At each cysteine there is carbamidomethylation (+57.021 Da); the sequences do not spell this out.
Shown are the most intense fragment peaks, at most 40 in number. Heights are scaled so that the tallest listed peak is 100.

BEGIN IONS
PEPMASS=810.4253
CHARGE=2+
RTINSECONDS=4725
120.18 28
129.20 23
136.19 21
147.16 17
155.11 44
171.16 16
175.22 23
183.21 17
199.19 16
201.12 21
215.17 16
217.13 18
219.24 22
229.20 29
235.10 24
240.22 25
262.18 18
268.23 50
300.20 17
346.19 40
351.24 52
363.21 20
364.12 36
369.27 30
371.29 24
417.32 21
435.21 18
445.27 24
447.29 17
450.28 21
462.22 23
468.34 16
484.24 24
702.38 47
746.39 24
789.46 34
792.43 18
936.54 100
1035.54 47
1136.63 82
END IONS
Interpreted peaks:
936.54	y8
1136.63	y10
1035.54	y9
702.38	y13(2+)
346.19	y3-NH3
789.46	y7
120.18	immonium F
371.29	b4
445.27	y4-NH3
484.24	b5
462.22	y4
175.22	y1
363.21	y3
262.18	y2
217.13	b2
199.19	b2-H2O
Shortlist:
1. TDPGLTVFNNVVTSR	high, 99%
PTMs: none
Chemical formula: C70H114N20O24
Calculated mass: 1618.8315 Da
Error: +2.8 ppm
Bonds covered: 10 of 14

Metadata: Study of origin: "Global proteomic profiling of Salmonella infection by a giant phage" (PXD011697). Organism(s): Salmonella phage SPN3US. Recorded for this sample: material: cells; medium: M9CA medium with glucose. The proteins underwent trypsin digestion. Instrument: Orbitrap Fusion Lumos. Low-resolution MS/MS; allow 0.5 m/z on fragment masses.